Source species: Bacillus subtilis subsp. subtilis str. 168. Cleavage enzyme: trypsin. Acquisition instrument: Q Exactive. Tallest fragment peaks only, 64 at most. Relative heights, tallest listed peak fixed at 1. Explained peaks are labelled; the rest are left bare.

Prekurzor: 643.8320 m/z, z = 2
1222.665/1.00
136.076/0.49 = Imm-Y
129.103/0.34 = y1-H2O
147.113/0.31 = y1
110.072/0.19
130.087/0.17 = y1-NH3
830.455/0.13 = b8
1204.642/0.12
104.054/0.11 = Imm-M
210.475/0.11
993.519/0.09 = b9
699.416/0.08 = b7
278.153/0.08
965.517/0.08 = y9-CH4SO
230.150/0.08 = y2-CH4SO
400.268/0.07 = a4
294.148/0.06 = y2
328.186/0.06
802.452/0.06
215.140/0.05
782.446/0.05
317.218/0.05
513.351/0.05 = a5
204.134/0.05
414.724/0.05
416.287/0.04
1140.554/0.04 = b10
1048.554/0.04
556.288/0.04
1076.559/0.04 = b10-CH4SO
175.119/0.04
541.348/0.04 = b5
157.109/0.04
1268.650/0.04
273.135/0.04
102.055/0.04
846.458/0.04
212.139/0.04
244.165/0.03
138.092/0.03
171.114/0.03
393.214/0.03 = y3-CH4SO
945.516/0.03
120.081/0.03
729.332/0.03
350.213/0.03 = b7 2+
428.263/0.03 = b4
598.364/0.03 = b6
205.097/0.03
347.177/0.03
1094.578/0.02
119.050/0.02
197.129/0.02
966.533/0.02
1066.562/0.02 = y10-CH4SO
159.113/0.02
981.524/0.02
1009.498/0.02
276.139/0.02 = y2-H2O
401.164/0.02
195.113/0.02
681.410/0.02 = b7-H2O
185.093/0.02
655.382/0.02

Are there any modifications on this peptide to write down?
Yes; oxidation on M10.

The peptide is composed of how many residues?
11 residues.

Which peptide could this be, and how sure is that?
RTGLIGTMYM(+15.99)K (0.98)

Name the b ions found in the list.
b4, b5, b6, b7, b8, b9 and b10.

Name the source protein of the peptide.
UDP-N-acetylmuramoyl-L-alanyl-D-glutamate--2,6-diaminopimelate ligase (murE, Q03523), residues 130 to 140.